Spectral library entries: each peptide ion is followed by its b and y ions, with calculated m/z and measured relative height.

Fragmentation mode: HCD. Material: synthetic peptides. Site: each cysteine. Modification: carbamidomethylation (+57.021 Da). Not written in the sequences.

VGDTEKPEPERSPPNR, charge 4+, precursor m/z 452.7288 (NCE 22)
157.097	40	b2
393.535	20	y10^3
476.752	30	y8^2
512.930	60	y13^3
551.273	260	y14^3
570.280	999	y15^3
589.799	50	y10^2

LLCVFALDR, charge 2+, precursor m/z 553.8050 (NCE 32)
175.119	180	y1
227.175	200	b2
290.146	40	y2
387.206	210	b3
403.230	80	y3
440.721	60	y7^2
474.267	220	y4
486.274	10	b4
497.263	10	y8^2
621.336	839	y5
720.404	490	y6
880.435	999	y7
993.519	80	y8

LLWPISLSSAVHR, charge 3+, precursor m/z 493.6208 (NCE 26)
175.119	60	y1
227.175	210	b2
312.178	20	y2
328.677	40	y6^2
411.246	70	y3
413.255	20	b3
428.735	80	y8^2
482.283	40	y4
485.277	60	y9^2
533.804	999	y10^2
569.315	90	y5
626.844	879	y11^2
656.347	220	y6
683.385	40	y12^2
769.432	50	y7
856.464	350	y8
969.548	90	y9
1066.600	70	y10

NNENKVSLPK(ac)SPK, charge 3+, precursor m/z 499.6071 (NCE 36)
147.113	70	y1
229.093	70	b2
244.166	140	y2
299.682	320	y5^2
331.198	260	y3
358.136	50	b3
472.179	30	b4
501.303	90	y4
513.321	20	y9^2
598.356	999	y5
600.274	20	b5
699.342	30	b6
711.440	70	y6
786.374	70	b7
798.472	210	y7
897.540	80	y8

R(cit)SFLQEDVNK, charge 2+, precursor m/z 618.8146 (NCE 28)
147.113	100	y1
245.124	100	b2
261.156	320	y2
360.224	120	y3
366.680	40	y6^2
392.193	100	b3
423.222	90	y7^2
475.251	180	y4
488.740	10	b8^2
496.756	170	y8^2
505.277	30	b4
540.272	60	y9^2
604.294	490	y5
732.352	999	y6
845.436	729	y7
976.473	10	b8
992.505	390	y8
1079.537	230	y9
1090.516	10	b9

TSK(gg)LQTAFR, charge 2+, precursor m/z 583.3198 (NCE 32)
175.119	140	y1
189.087	50	b2
322.187	110	y2
393.224	150	y3
431.225	150	b3
489.280	220	y7^2
494.272	420	y4
532.796	110	y8^2
544.309	60	b4
622.331	759	y5
672.367	20	b5
735.415	999	y6
977.553	220	y7
1064.585	40	y8

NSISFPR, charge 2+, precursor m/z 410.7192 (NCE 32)
175.119	150	y1
202.082	150	b2
272.172	180	y2
315.166	50	b3
419.240	150	y3
506.272	999	y4
619.356	350	y5
706.388	110	y6

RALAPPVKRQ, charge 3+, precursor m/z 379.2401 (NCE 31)
228.146	20	b2
255.163	50	b5^2
303.178	20	y2
314.200	90	y5^2
341.230	140	b3
362.727	130	y6^2
412.267	999	b4
431.272	160	y3
509.319	20	b5
530.341	170	y4
627.394	519	y5
724.446	50	y6

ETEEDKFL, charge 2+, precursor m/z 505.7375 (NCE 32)
132.102	999	y1
231.098	464	b2
279.170	504	y2
360.140	50	b3
407.265	434	y3
522.292	575	y4
651.335	515	y5
732.305	71	b6
780.377	414	y6
879.373	101	b7
881.425	71	y7

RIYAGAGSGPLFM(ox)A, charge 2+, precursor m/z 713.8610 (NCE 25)
237.090	999	y2
270.192	80	b2
384.159	689	y3
417.217	40	b9^2
433.256	150	b3
465.743	200	b10^2
497.243	10	y4
504.293	180	b4
522.285	330	b11^2
561.314	70	b5
594.296	240	y5
595.819	569	b12^2
632.352	320	b6
651.317	210	y6
669.337	529	b13^2
689.373	120	b7
738.349	40	y7
776.405	230	b8
795.371	120	y8
833.426	430	b9
866.408	20	y9
923.429	70	y10
930.479	30	b10
994.466	50	y11
1043.563	979	b11
1157.530	20	y12
1190.632	769	b12

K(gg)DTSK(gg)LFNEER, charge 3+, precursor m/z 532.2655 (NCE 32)
175.119	100	y1
304.162	130	y2
347.661	50	y5^2
358.172	100	b2
394.698	20	b5^2
433.204	190	y3
451.241	40	b6^2
459.220	80	b3
524.775	10	b7^2
525.272	40	y7^2
546.252	60	b4
547.247	749	y4
568.788	20	y8^2
619.312	20	y9^2
676.826	10	y10^2
694.315	999	y5
788.390	130	b5
807.400	350	y6
901.474	90	b6
1048.542	10	b7
1049.537	10	y7

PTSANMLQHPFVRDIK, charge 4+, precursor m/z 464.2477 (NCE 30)
147.113	330	y1
199.108	200	b2
260.197	739	y2
286.140	60	b3
337.863	30	y8^3
357.177	110	b4
375.224	10	y3
437.761	360	y7^2
471.220	440	b5
490.735	20	b9^2
499.938	10	y12^3
506.290	360	y8^2
531.325	50	y4
532.265	150	b14^3
552.628	10	y14^3
570.320	170	y9^2
602.260	280	b6
626.862	340	y10^2
630.393	60	y5
692.382	220	y11^2
715.344	20	b7
749.403	410	y12^2
777.462	130	y6
784.922	250	y13^2
828.438	110	y14^2
843.403	10	b8
874.515	999	y7
1011.573	150	y8
1139.632	40	y9

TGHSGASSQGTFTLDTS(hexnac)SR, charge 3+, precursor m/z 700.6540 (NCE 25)
262.151	60	y2
296.135	689	b3
383.167	440	b4
407.178	80	b9^2
435.689	70	b10^2
440.189	180	b5
486.212	250	b11^2
511.226	589	b6
552.262	210	y3
598.258	310	b7
610.271	280	b13^2
653.310	330	y4
666.813	80	b14^2
685.290	250	b8
768.337	999	y5
813.349	490	b9
881.421	400	y6
971.418	340	b11
982.469	500	y7
1118.486	280	b12
1129.537	250	y8
1219.534	90	b13
1332.618	90	b14
1447.645	260	b15

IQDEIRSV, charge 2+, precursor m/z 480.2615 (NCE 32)
118.086	40	y1
205.118	30	y2
242.150	120	b2
357.177	20	b3
361.219	110	y3
423.719	20	y7^2
474.303	230	y4
603.346	230	y5
718.373	999	y6
846.432	400	y7